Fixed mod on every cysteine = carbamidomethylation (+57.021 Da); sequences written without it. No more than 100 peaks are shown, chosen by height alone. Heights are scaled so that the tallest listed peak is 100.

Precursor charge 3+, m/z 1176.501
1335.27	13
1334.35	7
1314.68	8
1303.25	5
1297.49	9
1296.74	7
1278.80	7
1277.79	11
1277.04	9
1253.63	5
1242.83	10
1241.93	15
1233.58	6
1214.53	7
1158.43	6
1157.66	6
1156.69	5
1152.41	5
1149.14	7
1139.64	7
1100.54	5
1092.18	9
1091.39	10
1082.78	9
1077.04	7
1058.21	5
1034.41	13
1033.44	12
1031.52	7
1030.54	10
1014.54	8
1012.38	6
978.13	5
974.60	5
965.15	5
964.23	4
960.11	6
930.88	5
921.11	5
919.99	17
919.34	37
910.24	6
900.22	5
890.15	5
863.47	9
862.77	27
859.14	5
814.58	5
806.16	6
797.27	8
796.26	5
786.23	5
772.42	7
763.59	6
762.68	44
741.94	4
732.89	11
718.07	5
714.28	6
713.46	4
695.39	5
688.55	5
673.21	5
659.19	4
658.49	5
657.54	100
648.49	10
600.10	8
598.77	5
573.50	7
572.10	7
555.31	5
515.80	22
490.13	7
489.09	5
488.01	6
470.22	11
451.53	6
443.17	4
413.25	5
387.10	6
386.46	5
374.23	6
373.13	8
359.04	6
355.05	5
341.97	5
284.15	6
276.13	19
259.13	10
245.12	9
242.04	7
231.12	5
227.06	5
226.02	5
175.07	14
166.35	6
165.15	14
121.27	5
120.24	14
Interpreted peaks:
175.07 → y1 +R
772.42 → y6
1030.54 → y8 +EE
515.80 → y8^2+
657.54 → y11^2+ +PAD
762.68 → y13^2+ +PL
1082.78 → y18^2+
276.13 → b2 +FQ
919.34 → b16^2+
862.77 → y15-H3PO4^2+
1033.44 → y18-H3PO4^2+
1091.39 → y19-H3PO4^2+
1241.93 → y22-H3PO4^2+
1277.04 → y23-H3PO4^2+
259.13 → b2-NH3
797.27 → b14^2+ or y14-H3PO4^2+
1031.52 → y8 M+1
Rank 1: FQDDEQNAGEDDNDIMS(ph)PLPADEEAELQRR
Est. probability: 0.99
Competing matches: n/a
Calculated monoisotopic mass: 3526.4468 Da
Backbone bonds with an ion: 8 of 29
From protein: DNA replication licensing factor MCM3 (MCM3, P24279)
Residues: 808-837
Neutral mass: 3526.481 Da

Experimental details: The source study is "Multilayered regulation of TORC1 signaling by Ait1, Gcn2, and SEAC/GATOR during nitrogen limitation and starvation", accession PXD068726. The origin of the sample is Saccharomyces cerevisiae. Protease for the digest: trypsin. Acquired on Orbitrap Fusion Lumos. Fragment masses are of low resolution, good to about 0.5 m/z.